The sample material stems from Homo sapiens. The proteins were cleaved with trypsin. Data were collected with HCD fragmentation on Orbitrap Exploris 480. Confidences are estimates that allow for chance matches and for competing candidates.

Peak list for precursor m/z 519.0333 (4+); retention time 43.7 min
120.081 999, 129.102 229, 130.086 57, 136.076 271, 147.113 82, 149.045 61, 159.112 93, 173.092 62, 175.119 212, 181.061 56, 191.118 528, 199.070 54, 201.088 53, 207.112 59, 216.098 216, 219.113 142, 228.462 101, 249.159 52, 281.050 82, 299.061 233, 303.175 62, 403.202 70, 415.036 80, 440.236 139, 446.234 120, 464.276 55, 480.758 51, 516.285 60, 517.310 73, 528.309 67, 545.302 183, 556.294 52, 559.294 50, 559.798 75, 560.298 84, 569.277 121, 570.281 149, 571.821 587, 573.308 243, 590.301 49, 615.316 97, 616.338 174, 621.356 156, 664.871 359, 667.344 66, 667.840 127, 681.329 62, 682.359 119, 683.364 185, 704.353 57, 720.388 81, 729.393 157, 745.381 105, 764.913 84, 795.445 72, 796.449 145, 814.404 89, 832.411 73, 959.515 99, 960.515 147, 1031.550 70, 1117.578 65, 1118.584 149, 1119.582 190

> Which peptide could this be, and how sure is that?
#1 TRSTVAESVSQQILRQNR [99%]

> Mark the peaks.
  175.119 y1
  446.234 b4
  464.276 y7++
  517.310 a5
  528.309 y8++
  545.302 b5
  556.294 y4-NH3
  571.821 y9++
  616.338 b6
  621.356 y10++
  664.871 y11++
  720.388 y12-H2O++
  729.393 y12++
  745.381 b7
  764.913 y13++
  814.404 b8-H2O
  832.411 b8

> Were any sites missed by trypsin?
Missed after R2 and R15; count 2.

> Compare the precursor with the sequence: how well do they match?
Against the calculated m/z of 519.0344, the error is -2.2 ppm.